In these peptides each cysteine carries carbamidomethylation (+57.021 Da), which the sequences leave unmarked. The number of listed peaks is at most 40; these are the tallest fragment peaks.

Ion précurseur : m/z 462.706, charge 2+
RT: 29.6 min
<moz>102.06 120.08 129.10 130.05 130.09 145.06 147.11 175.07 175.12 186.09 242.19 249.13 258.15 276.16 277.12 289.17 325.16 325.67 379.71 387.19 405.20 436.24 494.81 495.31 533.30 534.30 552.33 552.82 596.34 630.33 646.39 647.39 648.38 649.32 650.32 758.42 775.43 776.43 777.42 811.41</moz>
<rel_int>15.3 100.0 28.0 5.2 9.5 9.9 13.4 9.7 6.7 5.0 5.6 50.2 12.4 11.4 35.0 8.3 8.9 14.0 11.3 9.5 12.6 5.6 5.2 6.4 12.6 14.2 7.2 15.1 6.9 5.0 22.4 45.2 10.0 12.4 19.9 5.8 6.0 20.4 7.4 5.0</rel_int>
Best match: ETM[Oxidation]DWAR
P(correct): 60%
Runners-up: none found
Observed mass: 923.397 Da
Peak labels:
- a1, 102.06
- y1, 175.12

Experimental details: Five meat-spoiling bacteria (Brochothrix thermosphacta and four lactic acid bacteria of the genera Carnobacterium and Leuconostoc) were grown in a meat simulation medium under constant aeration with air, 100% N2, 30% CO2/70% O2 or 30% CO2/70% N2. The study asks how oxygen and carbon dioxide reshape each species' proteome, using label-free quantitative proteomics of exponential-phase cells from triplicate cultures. Experimental condition: material: bacterial cells; medium: meat simulation medium; time: exponential growth phase. Cleaved with trypsin. The measurements used Q Exactive HF-X as the mass spectrometer and HCD for fragmentation.